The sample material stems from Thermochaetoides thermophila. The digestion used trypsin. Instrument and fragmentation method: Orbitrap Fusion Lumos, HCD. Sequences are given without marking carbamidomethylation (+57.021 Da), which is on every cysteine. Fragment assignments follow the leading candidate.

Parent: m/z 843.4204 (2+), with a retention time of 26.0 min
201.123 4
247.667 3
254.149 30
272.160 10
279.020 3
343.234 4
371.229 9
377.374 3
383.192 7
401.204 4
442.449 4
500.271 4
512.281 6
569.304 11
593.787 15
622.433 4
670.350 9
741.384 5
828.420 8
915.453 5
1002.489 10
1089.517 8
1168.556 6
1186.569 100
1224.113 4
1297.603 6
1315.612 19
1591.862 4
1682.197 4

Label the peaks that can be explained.
y6 512.28
y7 569.30
y8 670.35
y9 741.38
y10 828.42
y11 915.45
y12 1002.49
y13 1089.52
y14 1186.57
y14++ 593.79
y15 1315.61
b3 272.16
b4 371.23
b5 500.27
y14-H2O 1168.56
y15-H2O 1297.60
b3-H2O 254.15
a4 343.23
internal TV 201.12

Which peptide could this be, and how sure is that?
ATVVEPSSSSATGPGGPGK (very strong)

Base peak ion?
The identity of the m/z 1186.569 peak is y14: the last 14 residues (PSSSSATGPGGPGK), charge 1+.

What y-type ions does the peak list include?
y6, y7, y8, y9, y10, y11, y12, y13, y14 and y15.